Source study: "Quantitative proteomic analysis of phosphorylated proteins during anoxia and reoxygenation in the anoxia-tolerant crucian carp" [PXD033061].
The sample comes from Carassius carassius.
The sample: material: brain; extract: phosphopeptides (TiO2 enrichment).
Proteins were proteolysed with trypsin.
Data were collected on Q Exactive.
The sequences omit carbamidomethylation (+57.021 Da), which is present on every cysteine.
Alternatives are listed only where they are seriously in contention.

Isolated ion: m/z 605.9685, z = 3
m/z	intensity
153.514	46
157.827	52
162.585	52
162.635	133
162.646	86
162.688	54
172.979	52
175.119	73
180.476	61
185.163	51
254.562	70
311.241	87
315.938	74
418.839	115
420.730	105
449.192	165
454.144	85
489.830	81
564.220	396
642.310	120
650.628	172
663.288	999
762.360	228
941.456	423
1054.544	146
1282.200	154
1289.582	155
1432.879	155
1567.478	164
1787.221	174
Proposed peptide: N(+0.98)KTPAEVAELVVDNCR
Posterior probability: 85%
Competing matches: none found
Modified residues: deamidation on N1
Molecular formula: C75H126N22O28S
Monoisotopic mass: 1814.8833 Da
Explained intensity: 54%
Cleavages seen: 7 of 15
Order not fixed by the main ion series: N1-E6, V7-E9, N14-C15
Peak annotations:
175.12 → y1
449.19 → y3
564.22 → y4
642.31 → b6
663.29 → y5
762.36 → y6
941.46 → b9
1054.54 → b10